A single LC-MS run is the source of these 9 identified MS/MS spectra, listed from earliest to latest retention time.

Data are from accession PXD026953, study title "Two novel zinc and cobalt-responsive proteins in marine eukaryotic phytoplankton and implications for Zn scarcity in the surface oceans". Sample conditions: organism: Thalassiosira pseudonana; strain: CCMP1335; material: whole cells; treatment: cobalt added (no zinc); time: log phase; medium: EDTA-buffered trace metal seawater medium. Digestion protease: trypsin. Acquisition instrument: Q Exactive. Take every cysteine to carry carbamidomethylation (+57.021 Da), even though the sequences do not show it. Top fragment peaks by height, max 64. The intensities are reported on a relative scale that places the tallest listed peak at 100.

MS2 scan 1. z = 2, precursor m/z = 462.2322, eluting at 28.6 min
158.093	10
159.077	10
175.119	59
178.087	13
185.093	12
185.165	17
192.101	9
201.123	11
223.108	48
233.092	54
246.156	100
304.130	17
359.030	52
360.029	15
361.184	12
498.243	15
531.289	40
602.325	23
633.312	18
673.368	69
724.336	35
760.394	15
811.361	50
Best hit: YSAAAVDAR, 99%
Residues the ladder does not order: A5-V6
Fragment ions: y2 246.156; y7 673.368; y1 175.119; b2-H2O 233.092; a2 223.108; y5 531.289; y6 602.325; b3-H2O 304.130; y8 760.394; y3 361.184; int SA 159.077; y1-NH3 158.093

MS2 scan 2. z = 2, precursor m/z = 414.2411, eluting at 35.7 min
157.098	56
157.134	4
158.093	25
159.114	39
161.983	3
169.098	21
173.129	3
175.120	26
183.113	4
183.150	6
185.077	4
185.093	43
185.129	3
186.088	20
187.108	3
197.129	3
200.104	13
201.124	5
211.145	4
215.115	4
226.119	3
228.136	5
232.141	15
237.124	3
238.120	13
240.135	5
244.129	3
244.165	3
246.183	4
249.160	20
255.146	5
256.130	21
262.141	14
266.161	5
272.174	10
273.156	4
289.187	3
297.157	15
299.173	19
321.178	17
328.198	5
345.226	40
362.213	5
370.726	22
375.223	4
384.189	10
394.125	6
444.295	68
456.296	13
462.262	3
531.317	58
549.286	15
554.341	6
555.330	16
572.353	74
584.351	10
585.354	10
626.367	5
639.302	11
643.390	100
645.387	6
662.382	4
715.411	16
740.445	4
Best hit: SPAQVLGR, 99%
Residues the ladder does not order: none
Fragment ions: y6 643.390; y5 572.353; y4 444.295; a2 157.098; b2 185.093; y3 345.226; y1 175.120; y1-NH3 158.093; y7 2+ 370.726; b3 256.130; int PA 169.098; int AQV 299.173; y5-NH3 555.330; int PAQ 297.157; y2 232.141; b3-H2O 238.120; int AQ 200.104; b4 384.189; a3 228.136; y3-NH3 328.198; y6-NH3 626.367; y7-NH3 2+ 362.213; y2-NH3 215.115; y7 740.445

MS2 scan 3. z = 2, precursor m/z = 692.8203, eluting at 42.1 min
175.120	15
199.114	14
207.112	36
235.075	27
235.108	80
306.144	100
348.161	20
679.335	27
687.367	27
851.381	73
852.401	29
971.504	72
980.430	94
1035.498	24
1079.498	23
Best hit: SFAVEGDTTGASSR, 90%
Residues the ladder does not order: S1-F2, G6-D7, T8-S13
Fragment ions: b3 306.144; y10 980.430; b2 235.108; y9 851.381; a2 207.112; y7 679.335; y11 1079.498; y1 175.120

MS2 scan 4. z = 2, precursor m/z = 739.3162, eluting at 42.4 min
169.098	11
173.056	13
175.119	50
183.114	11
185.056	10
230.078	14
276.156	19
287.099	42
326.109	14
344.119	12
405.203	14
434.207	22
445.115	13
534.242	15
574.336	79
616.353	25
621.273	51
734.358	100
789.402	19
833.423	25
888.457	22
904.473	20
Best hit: DGGGGDDAVLSEEEK, 99%
Residues the ladder does not order: D1-G2, D6-A8, E14-K15
Fragment ions: y6 734.358; y5 621.273; b4 287.099; y7 833.423; y2 276.156; y4 534.242; y3 405.203; b3 230.078; b5-H2O 326.109; b2 173.056; b5 344.119

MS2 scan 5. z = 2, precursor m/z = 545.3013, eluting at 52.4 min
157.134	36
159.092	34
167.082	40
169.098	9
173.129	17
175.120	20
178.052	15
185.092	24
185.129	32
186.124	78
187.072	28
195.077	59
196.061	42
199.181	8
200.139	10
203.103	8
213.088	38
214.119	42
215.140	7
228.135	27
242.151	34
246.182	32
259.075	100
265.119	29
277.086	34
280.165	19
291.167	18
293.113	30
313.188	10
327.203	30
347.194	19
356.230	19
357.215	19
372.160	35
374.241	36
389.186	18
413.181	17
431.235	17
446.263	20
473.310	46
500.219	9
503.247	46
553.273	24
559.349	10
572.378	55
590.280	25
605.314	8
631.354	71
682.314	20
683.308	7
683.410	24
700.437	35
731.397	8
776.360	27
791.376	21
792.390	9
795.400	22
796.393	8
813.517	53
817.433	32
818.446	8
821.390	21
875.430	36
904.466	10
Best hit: EM(ox)LQVVQVK, 99%
Residues the ladder does not order: E1-M2, V8-K9
Fragment ions: b2-H2O 259.075; y5 572.378; y7 813.517; y4 473.310; b2-CH4SO 213.088; y3 374.241; b3-H2O 372.160; y6 700.437; b2 277.086; y2 246.182; int QVV 327.203; y6-NH3 683.410; y3-NH3 357.215; y3-H2O 356.230; int M(ox)LQ 389.186; b4-H2O 500.219
Apparently also in the isolation window: NVVWSPDGSK, 2+, precursor 544.77. Ions: b2 214.119; y3 291.167; b3 313.188; y5 503.247; y6 590.280; y7 776.360; y8 875.430

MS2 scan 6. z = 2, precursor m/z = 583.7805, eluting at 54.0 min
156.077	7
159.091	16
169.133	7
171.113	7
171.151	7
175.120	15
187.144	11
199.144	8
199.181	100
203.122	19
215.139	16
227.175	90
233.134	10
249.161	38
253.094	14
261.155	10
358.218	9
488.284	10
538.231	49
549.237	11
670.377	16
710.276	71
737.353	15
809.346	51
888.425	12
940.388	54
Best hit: LLMVGDSSCGK, 90%
Residues the ladder does not order: G5-D6, S7-K11
Fragment ions: a2 199.181; b2 227.175; y7 710.276; y9 940.388; y8 809.346; y5 538.231; b3 358.218

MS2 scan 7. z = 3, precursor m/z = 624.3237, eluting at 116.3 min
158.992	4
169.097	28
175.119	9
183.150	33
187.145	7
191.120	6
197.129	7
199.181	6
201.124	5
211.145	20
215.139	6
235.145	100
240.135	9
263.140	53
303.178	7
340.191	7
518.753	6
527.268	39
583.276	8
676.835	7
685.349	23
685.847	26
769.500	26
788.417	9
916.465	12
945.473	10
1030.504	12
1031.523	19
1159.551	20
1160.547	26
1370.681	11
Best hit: YVAPAPIENEFISHQR, 90%
Residues the ladder does not order: Y1-V2, A3-A5, P6-I7, E10-I12, S13-H14
Fragment ions: a2 235.145; b2 263.140; y4 527.268; int PI-CO 183.150; int AP 169.097; y11 2+ iso1 685.847; y9 iso1 1160.547; y11 2+ 685.349; int PI 211.145; y9 1159.551; y7 916.465; y8 1030.504; y1 175.119; int APA 240.135; int PIENE 583.276; y11-NH3 2+ 676.835; y2 303.178; int IS 201.124

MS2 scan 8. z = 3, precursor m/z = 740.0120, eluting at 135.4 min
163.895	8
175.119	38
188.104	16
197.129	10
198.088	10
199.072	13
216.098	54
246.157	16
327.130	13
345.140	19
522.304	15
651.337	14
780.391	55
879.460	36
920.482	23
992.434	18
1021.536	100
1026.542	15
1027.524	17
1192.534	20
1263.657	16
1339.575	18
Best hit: HLSPPSEDEEAFVEELYAR, 90%
Residues the ladder does not order: H1-E9, E10-F12, L16-Y17
Fragment ions: y6 780.391; y1 175.119; y7 879.460; b9 992.434; b12 1339.575; y2 246.157; y4 522.304

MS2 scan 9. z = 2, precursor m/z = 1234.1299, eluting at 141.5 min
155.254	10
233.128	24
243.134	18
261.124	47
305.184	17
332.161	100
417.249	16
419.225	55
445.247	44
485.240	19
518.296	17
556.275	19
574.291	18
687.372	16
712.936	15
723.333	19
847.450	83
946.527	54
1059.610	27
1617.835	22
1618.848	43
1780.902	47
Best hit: ELPYALYDSQEVLVTDIVNTGK, 90%
Residues the ladder does not order: E1-L2, P3-A5, D8-V12, T15-I17, T20-K22
Fragment ions: int PYA 332.161; y8 847.450; y4 419.225; y9 946.527; y16 1780.902; int PY 261.124; int LPYA 445.247; y15 iso1 1618.848; y10 1059.610; int PY-CO 233.128; y15 1617.835; b4-H2O 485.240; b5-H2O 556.275; int PYALYD 723.333; b2 243.134; b5 574.291; y3 305.184; y5 518.296; b6 687.372